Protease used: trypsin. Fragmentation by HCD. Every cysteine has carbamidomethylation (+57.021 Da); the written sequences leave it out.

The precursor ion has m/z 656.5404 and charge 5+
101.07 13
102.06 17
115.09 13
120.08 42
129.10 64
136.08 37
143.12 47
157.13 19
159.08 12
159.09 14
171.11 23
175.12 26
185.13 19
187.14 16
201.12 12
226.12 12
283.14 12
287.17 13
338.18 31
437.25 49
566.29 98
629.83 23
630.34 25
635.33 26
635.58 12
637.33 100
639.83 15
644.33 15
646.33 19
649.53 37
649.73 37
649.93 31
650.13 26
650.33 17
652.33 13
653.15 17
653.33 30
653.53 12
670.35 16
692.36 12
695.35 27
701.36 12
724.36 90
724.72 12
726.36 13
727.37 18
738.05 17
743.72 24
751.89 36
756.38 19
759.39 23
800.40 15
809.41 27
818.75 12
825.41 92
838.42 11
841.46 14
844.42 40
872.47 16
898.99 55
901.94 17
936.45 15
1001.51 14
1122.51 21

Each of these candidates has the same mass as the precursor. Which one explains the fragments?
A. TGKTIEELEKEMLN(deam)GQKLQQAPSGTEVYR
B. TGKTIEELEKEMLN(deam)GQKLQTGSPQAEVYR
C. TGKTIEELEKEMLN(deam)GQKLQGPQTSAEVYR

Answer: C
Matches (b and y ions) = 18 for A, 18 for B and 21 for C.

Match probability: 95%
Explained peaks: 175.12: y1 | 338.18: y2 | 437.25: y3 | 566.29: y4 | 637.33: y5 | 724.36: y6 | 825.41: y7 | 159.08: b2 | 287.17: b3 | 759.39: b7 | 872.47: b8 | 1001.51: b9 | 629.83: b11^2 | 695.35: b12^2 | 751.89: b13^2 | 809.41: b14^2 | 901.94: b16^2 | 644.33: b17^3 | 724.72: b19^3 | 743.72: b20^3 | 818.75: b22^3 | 936.45: y8-NH3 | 800.40: b14-H2O^2 | 226.12: internal PQ | 283.14: internal QGP | 101.07: imm. Q | 102.06: imm. E | 136.08: imm. Y | 630.34: b11^2 13C